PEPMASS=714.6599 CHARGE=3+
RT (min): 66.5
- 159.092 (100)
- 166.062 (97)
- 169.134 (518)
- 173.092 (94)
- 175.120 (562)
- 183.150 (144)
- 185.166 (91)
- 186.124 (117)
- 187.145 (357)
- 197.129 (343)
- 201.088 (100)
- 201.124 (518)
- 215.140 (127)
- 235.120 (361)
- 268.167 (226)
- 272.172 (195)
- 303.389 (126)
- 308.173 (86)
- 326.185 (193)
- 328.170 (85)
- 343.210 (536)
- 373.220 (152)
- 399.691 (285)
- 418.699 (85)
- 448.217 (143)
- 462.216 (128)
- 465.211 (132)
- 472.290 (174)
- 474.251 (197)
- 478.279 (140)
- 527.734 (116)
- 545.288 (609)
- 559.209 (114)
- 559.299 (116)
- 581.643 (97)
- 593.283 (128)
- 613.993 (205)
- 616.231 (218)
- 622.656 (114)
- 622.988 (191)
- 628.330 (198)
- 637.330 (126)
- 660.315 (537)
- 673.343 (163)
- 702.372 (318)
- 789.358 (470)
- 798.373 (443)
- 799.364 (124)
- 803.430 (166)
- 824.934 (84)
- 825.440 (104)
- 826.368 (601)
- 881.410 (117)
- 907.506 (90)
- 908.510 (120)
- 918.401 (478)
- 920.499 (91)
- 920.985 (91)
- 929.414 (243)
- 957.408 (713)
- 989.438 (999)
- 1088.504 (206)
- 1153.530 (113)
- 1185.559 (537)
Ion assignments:
ion	m/z
PV-28 internal	169.134
AE-28 internal	173.092
y1	175.120
PV internal	197.129
AE internal	201.088
GPI internal	268.167
y3-17	326.185
MPV internal	328.170
y3	343.210
y4	474.251
b9^2	527.734
y5	545.288
b4	559.209
y11^2	593.283
b5	616.231
y6	660.315
y7	789.358
a7	798.373
b7	826.368
y8	918.401
a8	929.414
b8	957.408
y9	989.438
y10	1088.504
b10	1153.530
y11	1185.559
First choice: GC(+57.02)H(+57.02)FGPIMPVAEEDAMPAR 65%; (+57.02)-GC(+57.02)HFGPIMPVAEEDAMPAR 5%
Positional isomers that this scan does not fully resolve.
Observed mass: 2140.958 Da

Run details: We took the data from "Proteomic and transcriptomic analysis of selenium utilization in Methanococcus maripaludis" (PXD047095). The sample material stems from Methanococcus maripaludis. Recorded for this sample: strain: JJ (DSM 2067); genome: CP026606; material: cells; medium: McSe medium. Protein cleavage by trypsin. Instrument and fragmentation method: Q Exactive, HCD.